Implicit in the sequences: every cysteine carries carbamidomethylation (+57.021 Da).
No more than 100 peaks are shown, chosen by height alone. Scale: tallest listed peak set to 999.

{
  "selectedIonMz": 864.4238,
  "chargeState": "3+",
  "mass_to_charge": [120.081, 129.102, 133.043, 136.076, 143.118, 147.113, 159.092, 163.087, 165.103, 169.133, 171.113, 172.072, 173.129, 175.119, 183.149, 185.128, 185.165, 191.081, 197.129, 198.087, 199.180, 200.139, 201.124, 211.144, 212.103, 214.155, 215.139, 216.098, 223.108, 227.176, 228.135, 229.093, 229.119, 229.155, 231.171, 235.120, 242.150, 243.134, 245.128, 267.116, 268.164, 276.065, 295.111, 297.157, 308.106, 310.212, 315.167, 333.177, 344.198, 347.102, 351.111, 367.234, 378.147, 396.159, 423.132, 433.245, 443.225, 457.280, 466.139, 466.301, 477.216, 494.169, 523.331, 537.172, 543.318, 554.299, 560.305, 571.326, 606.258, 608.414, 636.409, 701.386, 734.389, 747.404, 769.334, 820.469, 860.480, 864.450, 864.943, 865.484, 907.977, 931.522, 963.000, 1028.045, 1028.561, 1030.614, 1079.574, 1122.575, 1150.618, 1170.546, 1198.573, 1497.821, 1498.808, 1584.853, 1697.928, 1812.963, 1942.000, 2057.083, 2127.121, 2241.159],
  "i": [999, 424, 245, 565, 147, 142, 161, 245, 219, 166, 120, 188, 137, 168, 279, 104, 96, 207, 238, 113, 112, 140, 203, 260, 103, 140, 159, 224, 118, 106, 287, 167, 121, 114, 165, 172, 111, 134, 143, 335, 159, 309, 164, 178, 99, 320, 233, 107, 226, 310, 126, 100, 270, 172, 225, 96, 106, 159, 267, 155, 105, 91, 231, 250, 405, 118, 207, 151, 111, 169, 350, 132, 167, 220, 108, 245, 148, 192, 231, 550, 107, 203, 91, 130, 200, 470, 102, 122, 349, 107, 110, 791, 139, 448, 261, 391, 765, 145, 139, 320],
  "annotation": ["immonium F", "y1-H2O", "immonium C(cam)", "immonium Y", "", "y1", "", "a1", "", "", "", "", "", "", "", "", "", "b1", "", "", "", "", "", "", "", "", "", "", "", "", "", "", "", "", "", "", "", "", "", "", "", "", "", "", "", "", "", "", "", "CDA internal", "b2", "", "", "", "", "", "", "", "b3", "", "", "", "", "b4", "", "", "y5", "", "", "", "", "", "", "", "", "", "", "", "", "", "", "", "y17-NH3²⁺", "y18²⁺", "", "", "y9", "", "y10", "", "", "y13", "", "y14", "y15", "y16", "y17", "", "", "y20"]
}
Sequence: [+43.0058]-FCDALEDISPHLASYLRPSQTK (confidence 0.85); other (confidence 0.15)
PTMs: carbamylation on the N-terminus | Chemical formula: C113H175N31O37S | Mass error: +0.4 ppm | Explained intensity: 35% | Bonds covered: 13 of 21 | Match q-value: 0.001 | Neutral mass: 2590.250 Da

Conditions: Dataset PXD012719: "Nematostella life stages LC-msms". Material from Nematostella vectensis was analysed. Enzyme used for proteolysis: trypsin. Instrument = Q Exactive. The software merged each recognised isotope cluster into one peak at charge 1.